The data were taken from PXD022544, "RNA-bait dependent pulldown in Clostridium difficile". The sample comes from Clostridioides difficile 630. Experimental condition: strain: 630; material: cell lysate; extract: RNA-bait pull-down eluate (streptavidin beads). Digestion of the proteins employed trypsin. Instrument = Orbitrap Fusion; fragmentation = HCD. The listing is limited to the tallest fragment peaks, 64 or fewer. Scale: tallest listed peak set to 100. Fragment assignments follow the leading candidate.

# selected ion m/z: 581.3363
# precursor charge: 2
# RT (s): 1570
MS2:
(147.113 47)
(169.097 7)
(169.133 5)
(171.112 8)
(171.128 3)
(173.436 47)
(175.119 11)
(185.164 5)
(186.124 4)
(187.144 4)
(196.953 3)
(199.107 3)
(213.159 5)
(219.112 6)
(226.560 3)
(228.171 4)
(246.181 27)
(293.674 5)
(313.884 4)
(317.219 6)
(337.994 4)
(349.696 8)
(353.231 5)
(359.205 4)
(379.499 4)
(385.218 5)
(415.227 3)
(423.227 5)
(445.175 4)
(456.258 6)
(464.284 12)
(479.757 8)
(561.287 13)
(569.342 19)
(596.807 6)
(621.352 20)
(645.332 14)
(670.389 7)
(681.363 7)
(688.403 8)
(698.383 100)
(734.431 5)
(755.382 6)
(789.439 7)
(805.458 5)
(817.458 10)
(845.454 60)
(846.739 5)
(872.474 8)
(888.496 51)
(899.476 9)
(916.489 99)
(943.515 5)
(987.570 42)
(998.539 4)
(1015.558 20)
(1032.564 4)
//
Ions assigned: y1 +K at 147.113, y2 +V at 246.181, y3 +A at 317.219, y4 +F at 464.284, b3 +RVE at 385.218, b4 +A at 456.258, b5 +I at 569.342, b6 +E at 698.383, b6^2 at 349.696, b7 +F at 845.454, b7^2 at 423.227, b8 +A at 916.489, b9 +V at 1015.558, y2-H2O at 228.171, y6-H2O at 688.403, b6-NH3 at 681.363, b9-NH3 at 998.539, a6 at 670.389, a7 at 817.458, a8 at 888.496, internal AV at 171.112, internal FA at 219.112
Shortlist:
1) RVEAIEFAVK, probability 0.99
Elemental formula: C53H88N14O15
Backbone bonds with an ion: 7 of 9
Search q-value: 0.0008
Protein: Putative pyruvate, phosphate dikinase regulatory protein (CD630_24110, Q181Z6)